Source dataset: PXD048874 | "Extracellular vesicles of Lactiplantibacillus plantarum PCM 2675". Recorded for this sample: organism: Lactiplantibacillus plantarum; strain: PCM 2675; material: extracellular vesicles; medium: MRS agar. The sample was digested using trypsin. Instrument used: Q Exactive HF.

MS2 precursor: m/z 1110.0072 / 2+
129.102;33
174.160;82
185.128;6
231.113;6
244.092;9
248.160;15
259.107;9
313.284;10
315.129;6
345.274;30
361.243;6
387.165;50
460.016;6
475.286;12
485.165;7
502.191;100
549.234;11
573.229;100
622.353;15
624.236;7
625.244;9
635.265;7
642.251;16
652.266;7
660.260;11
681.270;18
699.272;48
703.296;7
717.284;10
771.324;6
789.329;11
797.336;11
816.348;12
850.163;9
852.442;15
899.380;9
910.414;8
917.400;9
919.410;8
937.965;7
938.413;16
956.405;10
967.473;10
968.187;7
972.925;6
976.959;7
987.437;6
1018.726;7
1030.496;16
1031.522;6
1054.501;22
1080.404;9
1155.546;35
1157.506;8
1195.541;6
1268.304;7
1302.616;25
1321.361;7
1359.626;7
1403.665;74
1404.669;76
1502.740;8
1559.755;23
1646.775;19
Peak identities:
y2 +TK: 248.160
y3 +I: 361.243
y4 +N: 475.286
y5 +F: 622.353
y7 +TE: 852.442
y8 +D: 967.473
y9 +S: 1054.501
y10 +T: 1155.546
y11 +F: 1302.616
y12 +T: 1403.665
y13 +V: 1502.740
y14 +G: 1559.755
y15 +S: 1646.775
b2 +(pyro)-QF: 259.107
b3 +Q: 387.165
b4 +D: 502.191
b5 +A: 573.229
b6 +S: 660.260
b7 +G: 717.284
b8 +V: 816.348
b9 +T: 917.400
y1-H2O: 129.102
b4-NH3: 485.165
b6-H2O: 642.251
b7-H2O: 699.272
b9-H2O: 899.380
a2: 231.113
internal-QD: 244.092
internal-QDA: 315.129
y12 M+1: 1404.669
Shortlist:
1) (pyro)-QFQDASGVTFTSDTEFNITK - high, 99%
Mods: cyclisation to pyroglutamate on the N-terminus; Elemental formula: C98H143N23O36; Calculated mass: 2218.0066 Da; Bonds covered: 16 of 19; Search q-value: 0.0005; Measured neutral mass: 2218.000 Da